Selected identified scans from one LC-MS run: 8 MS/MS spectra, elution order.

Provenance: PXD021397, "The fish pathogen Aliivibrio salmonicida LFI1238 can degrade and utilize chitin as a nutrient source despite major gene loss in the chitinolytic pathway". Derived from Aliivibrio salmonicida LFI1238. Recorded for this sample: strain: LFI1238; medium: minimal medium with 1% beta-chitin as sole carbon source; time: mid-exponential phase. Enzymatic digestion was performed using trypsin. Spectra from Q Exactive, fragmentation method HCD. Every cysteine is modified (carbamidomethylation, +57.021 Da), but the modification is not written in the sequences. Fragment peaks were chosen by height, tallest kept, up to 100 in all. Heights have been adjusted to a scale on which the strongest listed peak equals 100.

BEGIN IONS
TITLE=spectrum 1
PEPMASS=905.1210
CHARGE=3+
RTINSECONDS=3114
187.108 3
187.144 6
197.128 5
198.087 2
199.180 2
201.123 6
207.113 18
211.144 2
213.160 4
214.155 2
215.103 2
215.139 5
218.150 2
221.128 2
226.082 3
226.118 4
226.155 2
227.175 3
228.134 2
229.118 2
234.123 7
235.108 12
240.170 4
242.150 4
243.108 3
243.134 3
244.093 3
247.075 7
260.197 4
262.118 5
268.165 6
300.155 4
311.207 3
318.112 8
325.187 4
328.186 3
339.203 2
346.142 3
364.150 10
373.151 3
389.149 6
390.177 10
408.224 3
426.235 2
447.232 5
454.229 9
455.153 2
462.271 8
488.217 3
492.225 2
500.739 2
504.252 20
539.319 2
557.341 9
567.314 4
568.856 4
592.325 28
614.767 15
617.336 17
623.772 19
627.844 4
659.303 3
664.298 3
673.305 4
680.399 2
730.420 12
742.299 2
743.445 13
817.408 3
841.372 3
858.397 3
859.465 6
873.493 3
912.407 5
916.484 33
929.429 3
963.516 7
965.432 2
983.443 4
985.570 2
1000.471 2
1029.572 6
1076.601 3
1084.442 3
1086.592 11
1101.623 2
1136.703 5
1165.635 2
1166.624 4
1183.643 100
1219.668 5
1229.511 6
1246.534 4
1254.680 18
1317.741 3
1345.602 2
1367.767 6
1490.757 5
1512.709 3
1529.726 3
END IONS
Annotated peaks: 187.11 internal DV-28, 199.18 internal II-28, 201.12 internal TV, 213.16 internal VL, 215.10 internal DV, 215.14 internal EI-28, 226.08 b2-17, 226.12 internal APG, 227.18 internal II, 228.13 internal GIG, 242.15 internal VAA, 243.11 b2, 243.13 internal EI, 247.08 internal MD, 268.17 internal PGI, 300.16 internal IGE, 318.11 internal AMD, 325.19 internal PGIG, 328.19 internal DVL, 339.20 internal LAPG, 346.14 internal MDV, 389.15 internal AAMD, 447.23 y4, 454.23 internal PGIGE, 455.15 b4-18, 492.23 b10-17^2, 500.74 b10^2, 504.25 y5, 567.31 internal PGIGEI, 592.33 y12^2, 614.77 b12-18^2, 617.34 y6, 623.77 b12^2, 627.84 y13^2, 664.30 b13-18^2, 673.31 b13^2, 730.42 y7, 742.30 b7-17, 841.37 b8-17, 858.40 b8, 859.47 y8, 912.41 b9-17, 916.48 y9, 929.43 b9, 983.44 b10-17, 1000.47 b10, 1029.57 y10, 1086.59 y11, 1165.64 y12-18, 1166.62 y12-17, 1183.64 y12, 1229.51 b12-17, 1246.53 b12, 1254.68 y13, 1345.60 b13, 1367.77 y14, 1512.71 b15-17, 1529.73 b15
Peptide: QNDDGKTVAAMDVLAPGIGEIIGGSQR isolated at M+1, fairly confident
Modified residues: none | Monoisotopic mass: 2711.3548 Da | Organism: Aliivibrio salmonicida | Neutral mass: 2712.341 Da (M+1 peak)

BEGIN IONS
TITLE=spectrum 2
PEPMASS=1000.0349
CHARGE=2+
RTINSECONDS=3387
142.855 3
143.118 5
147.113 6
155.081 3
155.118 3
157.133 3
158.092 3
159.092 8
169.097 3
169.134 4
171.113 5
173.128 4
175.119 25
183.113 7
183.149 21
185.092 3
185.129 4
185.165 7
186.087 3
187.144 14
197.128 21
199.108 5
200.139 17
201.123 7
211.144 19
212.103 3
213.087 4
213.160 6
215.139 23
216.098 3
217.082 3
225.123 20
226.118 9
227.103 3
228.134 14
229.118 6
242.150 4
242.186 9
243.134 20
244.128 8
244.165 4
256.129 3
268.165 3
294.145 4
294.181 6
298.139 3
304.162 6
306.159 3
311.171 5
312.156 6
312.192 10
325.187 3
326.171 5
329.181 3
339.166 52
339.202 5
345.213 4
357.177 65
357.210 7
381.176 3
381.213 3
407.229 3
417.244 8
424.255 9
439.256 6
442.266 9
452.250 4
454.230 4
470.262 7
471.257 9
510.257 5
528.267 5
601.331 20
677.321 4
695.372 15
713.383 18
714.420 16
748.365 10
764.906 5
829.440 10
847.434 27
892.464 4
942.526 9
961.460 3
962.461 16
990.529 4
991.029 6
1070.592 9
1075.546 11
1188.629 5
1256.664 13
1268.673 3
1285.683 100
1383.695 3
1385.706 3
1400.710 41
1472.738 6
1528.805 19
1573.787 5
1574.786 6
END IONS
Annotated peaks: 143.12 internal VA-28, 158.09 y1-17, 171.11 internal VA, 175.12 y1, 183.15 internal PL-28, 185.09 internal DP-28, 200.14 internal LN-28, 201.12 internal LD-28, 211.14 internal PL, 213.09 internal DP, 215.14 a2, 225.12 b2-18, 228.13 internal LN, 229.12 internal LD, 242.19 internal IK, 243.13 b2, 244.13 internal KD, 304.16 y2, 326.17 internal DPL, 329.18 a3, 339.17 b3-18, 357.18 b3, 417.24 y3, 439.26 internal DPLL, 442.27 a4, 452.25 b4-18, 470.26 b4, 471.26 internal NIKD, 695.37 b6-18, 713.38 b6, 748.37 y6, 764.91 y13^2, 847.43 y7, 962.46 y8, 990.53 p-18^2, 991.03 p-18^2 M+1, 1075.55 y9, 1188.63 y10, 1285.68 y11, 1383.70 y12-17, 1400.71 y12, 1528.81 y13
Peptide: ELNIKDPLLDVAMELER isolated at M+1, confident
Modified residues: none | Monoisotopic mass: 1997.0503 Da | Organism: Aliivibrio salmonicida | Neutral mass: 1998.055 Da (M+1 peak)

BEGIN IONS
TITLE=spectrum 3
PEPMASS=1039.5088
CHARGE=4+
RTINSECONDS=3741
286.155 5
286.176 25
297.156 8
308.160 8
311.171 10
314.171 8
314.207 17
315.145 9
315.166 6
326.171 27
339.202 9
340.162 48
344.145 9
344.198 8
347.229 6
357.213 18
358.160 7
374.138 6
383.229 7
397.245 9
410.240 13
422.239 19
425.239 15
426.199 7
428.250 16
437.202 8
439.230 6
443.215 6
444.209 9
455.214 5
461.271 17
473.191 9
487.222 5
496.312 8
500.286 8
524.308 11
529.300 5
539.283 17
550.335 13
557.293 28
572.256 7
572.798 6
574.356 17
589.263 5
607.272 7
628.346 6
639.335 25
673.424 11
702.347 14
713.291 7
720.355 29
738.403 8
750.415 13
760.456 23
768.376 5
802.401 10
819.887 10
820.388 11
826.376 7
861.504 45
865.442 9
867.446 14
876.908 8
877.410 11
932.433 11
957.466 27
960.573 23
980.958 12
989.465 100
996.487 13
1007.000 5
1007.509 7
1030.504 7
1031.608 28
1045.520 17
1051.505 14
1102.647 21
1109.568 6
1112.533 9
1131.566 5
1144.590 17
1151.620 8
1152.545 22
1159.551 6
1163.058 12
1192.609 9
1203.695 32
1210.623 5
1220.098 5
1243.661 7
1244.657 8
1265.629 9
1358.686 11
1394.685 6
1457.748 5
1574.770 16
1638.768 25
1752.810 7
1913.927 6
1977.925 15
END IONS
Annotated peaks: 286.18 b3, 314.17 internal VVD, 326.17 internal PDL, 339.20 b4-18, 340.16 internal PQN, 344.15 internal DVE, 344.20 internal FVP, 357.21 b4, 358.16 internal VEE, 374.14 internal PM[+15.9949]E, 410.24 b5-18, 422.24 y3, 425.24 internal PDLV, 428.25 b5, 439.23 internal VPQN, 443.22 internal VDVE, 444.21 internal DAEK, 473.19 internal DVEE, 487.22 internal PM[+15.9949]EI, 524.31 internal PDLVV, 529.30 a6, 539.28 b6-18, 550.34 y4, 557.29 b6, 639.34 internal PDLVVD, 702.35 b7-18, 713.29 internal PQNPM[+15.9949]E, 720.36 b7, 750.42 y6, 819.89 y14^2, 820.39 y14^2 M+1, 865.44 y7, 876.91 y15^2, 877.41 y15^2 M+1, 932.43 b9, 957.47 y17-64^2, 980.96 y17-17^2, 989.47 y17^2, 1045.52 b10, 1051.51 y9, 1112.53 y19^2, 1144.59 b11, 1152.55 y10, 1163.06 y20^2, 1243.66 b12, 1244.66 b12 M+1, 1265.63 y11, 1358.69 b13, 1394.69 y12, 1457.75 b14, 1574.77 y14-64, 1638.77 y14, 1752.81 y15, 1913.93 y17-64, 1977.93 y17
Peptide: TALAAEYPDLVVDVEEITFVPQNPM[+15.9949]EITGEDAEKFQK isolated at M+2, confident
Modified residues: oxidation on M25 | Monoisotopic mass: 4152.0137 Da | Organism: Aliivibrio salmonicida | Neutral mass: 4154.006 Da (M+2 peak)

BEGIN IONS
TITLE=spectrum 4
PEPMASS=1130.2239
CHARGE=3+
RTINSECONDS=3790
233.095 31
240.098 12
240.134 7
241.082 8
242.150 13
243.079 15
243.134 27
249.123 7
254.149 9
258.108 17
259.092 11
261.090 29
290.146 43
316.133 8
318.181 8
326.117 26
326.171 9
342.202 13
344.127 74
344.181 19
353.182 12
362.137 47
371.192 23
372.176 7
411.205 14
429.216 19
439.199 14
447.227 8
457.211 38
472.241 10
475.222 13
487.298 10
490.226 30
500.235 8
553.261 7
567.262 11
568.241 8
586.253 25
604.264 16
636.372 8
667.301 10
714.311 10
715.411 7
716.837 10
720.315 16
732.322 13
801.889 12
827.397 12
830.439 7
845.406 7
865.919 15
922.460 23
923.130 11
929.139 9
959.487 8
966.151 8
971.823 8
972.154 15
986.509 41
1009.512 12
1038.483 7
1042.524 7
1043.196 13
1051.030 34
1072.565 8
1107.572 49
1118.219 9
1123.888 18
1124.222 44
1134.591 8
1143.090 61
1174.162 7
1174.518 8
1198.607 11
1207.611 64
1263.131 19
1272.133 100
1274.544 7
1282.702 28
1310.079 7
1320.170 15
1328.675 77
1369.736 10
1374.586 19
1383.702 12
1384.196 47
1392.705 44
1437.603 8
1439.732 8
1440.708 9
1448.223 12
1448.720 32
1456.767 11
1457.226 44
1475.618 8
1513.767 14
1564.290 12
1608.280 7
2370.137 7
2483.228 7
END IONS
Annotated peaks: 233.10 a2, 240.10 internal EQ-18, 241.08 internal EE-18, 242.15 internal QL, 243.08 b2-18, 243.13 internal LE, 258.11 internal EQ, 259.09 internal EE, 261.09 b2, 290.15 y2, 326.17 internal TLE-18, 344.13 b3-18, 344.18 internal TLE, 353.18 internal LEQ-18, 362.14 b3, 371.19 internal LEQ, 372.18 internal LEE, 447.23 a4, 457.21 b4-18, 472.24 internal TLEQ, 475.22 b4, 490.23 y4, 500.24 internal EQLE, 567.26 y9^2, 586.25 b5-18, 604.26 b5, 667.30 y11^2, 714.31 b6-18, 716.84 y12^2, 720.32 y6, 732.32 b6, 801.89 y14^2, 827.40 b7-18, 845.41 b7, 865.92 y15^2, 922.46 y16^2, 986.51 y17^2, 1009.51 y26^3, 1042.52 y18-17^2, 1043.20 y27^3, 1051.03 y18^2, 1107.57 y19^2, 1123.89 p-18^3, 1124.22 p-17^3, 1143.09 y20^2, 1174.52 b10, 1198.61 y21-18^2, 1207.61 y21^2, 1263.13 y22-18^2, 1272.13 y22^2, 1320.17 y23-17^2, 1328.68 y23^2, 1383.70 y24-18^2, 1384.20 y24-17^2, 1392.71 y24^2, 1440.71 b25-18^2, 1448.22 y25-18^2, 1448.72 y25-17^2, 1457.23 y25^2, 1513.77 y26^2, 1564.29 y27^2
Peptide: EMTLEQLEEALEKLQAVVAERQETEAEDR isolated at M+1, confident
Modified residues: none | Monoisotopic mass: 3386.6511 Da | Organism: Aliivibrio salmonicida | Neutral mass: 3387.650 Da (M+1 peak)

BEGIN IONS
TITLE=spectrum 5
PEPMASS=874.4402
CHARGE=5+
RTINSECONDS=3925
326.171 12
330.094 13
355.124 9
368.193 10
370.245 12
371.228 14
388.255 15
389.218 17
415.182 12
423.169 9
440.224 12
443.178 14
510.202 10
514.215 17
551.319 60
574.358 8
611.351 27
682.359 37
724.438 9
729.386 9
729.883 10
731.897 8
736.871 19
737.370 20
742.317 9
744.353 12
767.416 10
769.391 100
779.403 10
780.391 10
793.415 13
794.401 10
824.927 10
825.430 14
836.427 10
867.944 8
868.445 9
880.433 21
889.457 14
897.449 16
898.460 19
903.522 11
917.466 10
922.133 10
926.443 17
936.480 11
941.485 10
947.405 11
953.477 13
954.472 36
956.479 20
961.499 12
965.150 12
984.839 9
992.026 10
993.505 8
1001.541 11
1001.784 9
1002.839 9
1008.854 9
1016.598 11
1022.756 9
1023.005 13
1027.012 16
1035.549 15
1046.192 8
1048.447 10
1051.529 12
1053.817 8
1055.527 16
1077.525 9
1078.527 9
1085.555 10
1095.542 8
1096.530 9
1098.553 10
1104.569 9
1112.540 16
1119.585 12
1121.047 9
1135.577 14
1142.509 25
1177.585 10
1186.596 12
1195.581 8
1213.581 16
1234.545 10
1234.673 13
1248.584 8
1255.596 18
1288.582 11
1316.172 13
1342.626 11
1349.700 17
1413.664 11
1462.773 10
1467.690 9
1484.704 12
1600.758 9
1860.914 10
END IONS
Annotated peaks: 370.25 y3-18, 371.23 y3-17, 388.26 y3, 389.22 b3, 423.17 internal MYQ, 440.22 y7-18^2, 510.20 internal QSMY, 551.32 y4, 682.36 y5, 769.39 y6, 897.45 y7, 898.46 y7 M+1, 917.47 y17^2, 954.47 y8, 984.84 b26^3, 1051.53 b28^3, 1055.53 y9, 1112.54 y10, 1195.58 y11-18, 1213.58 y11, 1248.58 b11, 1316.17 b23^2, 1342.63 y12, 1413.66 y13, 1467.69 y14-17, 1484.70 y14, 1860.91 b16
Peptide: FIQGTVESRDDWLEALKDIDTVVHLAAETGTGQSMYQIK isolated at M+3, fairly confident
Modified residues: none | Monoisotopic mass: 4364.1635 Da | Organism: Aliivibrio salmonicida | Neutral mass: 4367.165 Da (M+3 peak)

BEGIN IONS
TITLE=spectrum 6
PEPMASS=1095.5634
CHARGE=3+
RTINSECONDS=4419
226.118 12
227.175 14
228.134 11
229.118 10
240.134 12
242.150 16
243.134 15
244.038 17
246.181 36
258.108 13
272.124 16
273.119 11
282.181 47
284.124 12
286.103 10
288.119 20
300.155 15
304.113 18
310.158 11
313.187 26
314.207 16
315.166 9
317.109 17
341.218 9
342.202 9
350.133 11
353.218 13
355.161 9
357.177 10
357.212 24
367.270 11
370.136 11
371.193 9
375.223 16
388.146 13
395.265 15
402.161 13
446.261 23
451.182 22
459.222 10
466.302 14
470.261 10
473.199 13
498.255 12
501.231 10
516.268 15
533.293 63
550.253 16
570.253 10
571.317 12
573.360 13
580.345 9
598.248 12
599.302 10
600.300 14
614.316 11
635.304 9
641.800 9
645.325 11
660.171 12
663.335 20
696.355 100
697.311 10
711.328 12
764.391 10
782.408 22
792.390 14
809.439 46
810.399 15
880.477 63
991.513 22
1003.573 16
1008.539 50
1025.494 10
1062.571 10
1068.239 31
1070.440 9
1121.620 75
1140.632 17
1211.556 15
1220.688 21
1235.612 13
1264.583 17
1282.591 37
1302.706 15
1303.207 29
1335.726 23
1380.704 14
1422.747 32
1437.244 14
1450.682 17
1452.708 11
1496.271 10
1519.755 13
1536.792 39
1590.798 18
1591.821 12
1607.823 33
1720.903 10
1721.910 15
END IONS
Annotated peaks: 227.18 internal LL, 229.12 internal EV, 240.13 internal APA, 242.15 internal LQ, 246.18 y2, 258.11 internal ADA, 273.12 internal ANS, 282.18 internal PAL, 284.12 internal DAP, 286.10 internal TSD-18, 288.12 internal SAE, 300.16 internal AEV, 304.11 internal TSD, 313.19 internal LQA, 314.21 b3, 317.11 internal NSD, 341.22 internal VLQ, 350.13 internal SDF, 353.22 internal APAL, 355.16 internal ADAP, 357.21 y3-18, 375.22 y3, 388.15 internal ANSD, 395.27 internal PALL, 402.16 internal SQAD, 446.26 y4, 451.18 internal TSDF, 466.30 internal PALLA, 498.26 b5-18, 516.27 b5, 533.29 y5, 580.35 internal PALLAN, 645.33 b6-18, 663.34 b6, 696.36 y6, 782.41 a7, 792.39 b7-18, 809.44 y7, 810.40 b7, 880.48 y8, 991.51 y9-17, 1008.54 y9, 1025.49 b9, 1121.62 y10, 1211.56 b11, 1220.69 y11, 1264.58 b12-18, 1282.59 b12, 1335.73 y12, 1422.75 y13, 1450.68 b14, 1519.76 y14-17, 1536.79 y14, 1590.80 y15-17, 1607.82 y15, 1720.90 y16, 1721.91 y16 M+1
Peptide: VITSDFFSQADAPALLANSDVLQAIYSAEVK isolated at M+1, confident
Modified residues: none | Monoisotopic mass: 3282.6660 Da | Organism: Aliivibrio salmonicida | Neutral mass: 3283.668 Da (M+1 peak)

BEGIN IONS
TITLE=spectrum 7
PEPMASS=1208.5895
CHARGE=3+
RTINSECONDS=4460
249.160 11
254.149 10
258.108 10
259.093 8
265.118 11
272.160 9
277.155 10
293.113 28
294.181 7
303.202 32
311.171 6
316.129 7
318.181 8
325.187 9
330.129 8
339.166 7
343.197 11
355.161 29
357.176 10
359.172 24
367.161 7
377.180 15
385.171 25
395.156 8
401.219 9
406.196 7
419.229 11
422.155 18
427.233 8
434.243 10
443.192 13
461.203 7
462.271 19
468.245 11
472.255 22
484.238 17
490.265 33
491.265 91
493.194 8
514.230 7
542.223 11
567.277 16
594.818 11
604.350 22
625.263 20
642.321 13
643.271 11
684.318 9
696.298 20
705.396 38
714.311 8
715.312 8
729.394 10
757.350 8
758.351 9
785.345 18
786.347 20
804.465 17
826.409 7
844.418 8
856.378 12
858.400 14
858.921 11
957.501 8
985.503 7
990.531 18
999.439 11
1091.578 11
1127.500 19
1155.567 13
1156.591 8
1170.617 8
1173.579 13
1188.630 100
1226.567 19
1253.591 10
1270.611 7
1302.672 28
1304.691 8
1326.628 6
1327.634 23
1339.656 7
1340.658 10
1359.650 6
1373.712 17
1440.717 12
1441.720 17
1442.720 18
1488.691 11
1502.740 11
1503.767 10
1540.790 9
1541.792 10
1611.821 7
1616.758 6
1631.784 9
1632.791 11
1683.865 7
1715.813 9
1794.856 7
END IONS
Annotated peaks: 249.16 internal IY-28, 254.15 internal GIT-18, 258.11 internal EQ, 259.09 internal EE, 265.12 internal YE-28, 272.16 internal GIT, 277.16 internal IY, 293.11 internal YE, 303.20 y3, 311.17 internal APAA, 316.13 internal EW, 318.18 b3, 330.13 internal EEA, 339.17 internal EQV-18, 343.20 internal GITA, 355.16 internal PAAD, 357.18 internal EQV, 385.17 internal PTGE, 401.22 b4-18, 406.20 internal IYE, 419.23 b4, 422.16 internal YEE, 434.24 y4, 462.27 a5, 468.25 internal PAADL, 472.26 b5-18, 484.24 internal PTGEV, 490.27 b5, 491.27 y5, 493.19 internal YEEA, 594.82 y12^2, 604.35 y6, 705.40 y7, 729.39 b8, 804.47 y8, 826.41 b9-18, 844.42 b9, 957.50 b10, 990.53 y10, 1091.58 y11, 1155.57 b12-18, 1170.62 y12-18, 1173.58 b12, 1188.63 y12, 1302.67 y13, 1359.65 b13, 1373.71 y14, 1488.69 b14, 1502.74 y15, 1616.76 b15, 1631.78 y16, 1632.79 y16 M+1, 1715.81 b16, 1794.86 y17
Peptide: FGITAPAADLSEWEQVIYEEANPTGEVTIGMVGK isolated at M+1, fairly confident
Modified residues: none | Monoisotopic mass: 3621.7549 Da | Organism: Aliivibrio salmonicida | Neutral mass: 3622.747 Da (M+1 peak)

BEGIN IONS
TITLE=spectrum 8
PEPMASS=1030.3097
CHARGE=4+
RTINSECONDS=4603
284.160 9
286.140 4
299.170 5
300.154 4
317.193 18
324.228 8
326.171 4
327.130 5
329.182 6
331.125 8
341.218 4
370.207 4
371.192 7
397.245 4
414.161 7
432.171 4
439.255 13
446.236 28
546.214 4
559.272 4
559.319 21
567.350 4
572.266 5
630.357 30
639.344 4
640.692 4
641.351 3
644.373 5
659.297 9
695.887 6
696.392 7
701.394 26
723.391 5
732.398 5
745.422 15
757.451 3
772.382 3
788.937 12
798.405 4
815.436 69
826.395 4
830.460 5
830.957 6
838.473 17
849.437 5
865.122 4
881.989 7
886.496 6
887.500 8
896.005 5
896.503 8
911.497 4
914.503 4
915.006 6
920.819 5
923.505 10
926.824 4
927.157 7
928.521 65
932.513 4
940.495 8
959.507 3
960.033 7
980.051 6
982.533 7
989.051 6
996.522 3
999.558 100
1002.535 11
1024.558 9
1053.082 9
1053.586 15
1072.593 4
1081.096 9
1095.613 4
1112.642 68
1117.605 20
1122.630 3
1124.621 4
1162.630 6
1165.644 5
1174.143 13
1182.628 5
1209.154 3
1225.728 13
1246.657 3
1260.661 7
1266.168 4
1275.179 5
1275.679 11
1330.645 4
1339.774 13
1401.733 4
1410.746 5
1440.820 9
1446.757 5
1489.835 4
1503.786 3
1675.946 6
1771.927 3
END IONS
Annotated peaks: 284.16 b3, 299.17 internal ALN, 317.19 y3, 324.23 internal PIL, 329.18 internal TNL, 331.13 internal SDQ, 341.22 internal NLL, 370.21 internal ALNA, 371.19 internal IQE, 397.25 b4, 432.17 internal SDQT, 439.26 internal PILD, 446.24 y4, 559.32 y5, 567.35 internal PILDK, 630.36 y6, 701.39 y7, 723.39 b14-18^2, 732.40 b14^2, 788.94 b15^2, 798.41 y8-17, 815.44 y8, 838.47 b16^2, 881.99 b17^2, 911.50 y9-17, 923.51 b18-18^2, 926.82 b26^3, 927.16 b26^3 M+1, 928.52 y9, 932.51 b18^2, 980.05 b19-18^2, 982.53 y10-17, 989.05 b19^2, 999.56 y10, 1002.54 b28^3, 1053.08 b20^2, 1053.59 b20^2 M+1, 1095.61 y11-17, 1112.64 y11, 1117.61 b21^2, 1165.64 b22-17^2, 1174.14 b22^2, 1209.15 b23-17^2, 1225.73 y12, 1266.17 b24-18^2, 1275.18 b24^2, 1275.68 b24^2 M+1, 1339.77 y13, 1440.82 y14, 1446.76 b27^2, 1675.95 b16
Peptide: SVPILDKTANSISHLVSTIQEISDQTNLLALNAAIEAAR isolated at M+1, fairly confident
Modified residues: none | Monoisotopic mass: 4116.2067 Da | Organism: Aliivibrio salmonicida | Neutral mass: 4117.210 Da (M+1 peak)